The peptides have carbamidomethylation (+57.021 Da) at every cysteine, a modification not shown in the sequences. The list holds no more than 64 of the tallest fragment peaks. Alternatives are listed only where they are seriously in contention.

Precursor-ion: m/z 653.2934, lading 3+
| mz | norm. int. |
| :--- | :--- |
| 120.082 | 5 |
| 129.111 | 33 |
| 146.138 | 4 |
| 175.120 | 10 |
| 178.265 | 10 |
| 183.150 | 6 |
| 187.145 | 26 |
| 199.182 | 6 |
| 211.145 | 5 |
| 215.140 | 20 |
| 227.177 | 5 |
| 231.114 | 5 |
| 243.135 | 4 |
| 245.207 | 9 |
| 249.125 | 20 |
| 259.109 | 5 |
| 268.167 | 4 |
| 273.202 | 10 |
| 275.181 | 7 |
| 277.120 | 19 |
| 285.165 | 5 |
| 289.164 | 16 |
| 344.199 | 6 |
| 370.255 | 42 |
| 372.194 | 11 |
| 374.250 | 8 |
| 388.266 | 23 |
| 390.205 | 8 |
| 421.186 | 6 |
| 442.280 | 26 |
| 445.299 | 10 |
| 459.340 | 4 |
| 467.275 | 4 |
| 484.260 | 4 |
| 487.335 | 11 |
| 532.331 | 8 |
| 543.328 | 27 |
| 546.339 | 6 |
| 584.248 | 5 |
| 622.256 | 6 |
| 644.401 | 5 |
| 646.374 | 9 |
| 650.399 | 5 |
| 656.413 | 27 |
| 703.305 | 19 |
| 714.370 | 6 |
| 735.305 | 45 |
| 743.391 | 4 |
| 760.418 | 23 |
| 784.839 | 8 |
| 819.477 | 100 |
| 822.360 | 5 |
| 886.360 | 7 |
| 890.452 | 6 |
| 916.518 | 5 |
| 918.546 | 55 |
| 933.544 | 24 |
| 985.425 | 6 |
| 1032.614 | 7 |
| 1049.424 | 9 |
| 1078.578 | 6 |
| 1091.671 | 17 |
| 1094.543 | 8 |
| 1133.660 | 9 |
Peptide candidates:
1. EFIVPEGHYFM(+15.99)MGDNR, probability 55%
2. EFIVPEGHYFMM(+15.99)GDNR, probability 45%
The peaks do not settle the modification site.
Source protein: Signal peptidase I (lepB, Q2KAE4)
Location: 177-192
Organism: Rhizobium etli
Matched peaks (top candidate):
y12(2+) 735.305
a2 249.125
b2 277.120
y12-CH4SO(2+) 703.305
y2 289.164
b3-H2O 372.194
y1 175.120
y8 1049.424
b3 390.205
y13(2+) 784.839
y7 886.360
y8-CH4SO 985.425
y10(2+) 622.256
y7-CH4SO 822.360
b2-H2O 259.109
F immonium 120.082

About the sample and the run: Biological source: Rhizobium etli CFN 42. Sample details: strain: CFN42; material: bacteroids from root nodules; setting: symbiosis with Phaseolus vulgaris; time: 18 days post-inoculation. The protease here was trypsin. Fragmentation: HCD; instrument: LTQ.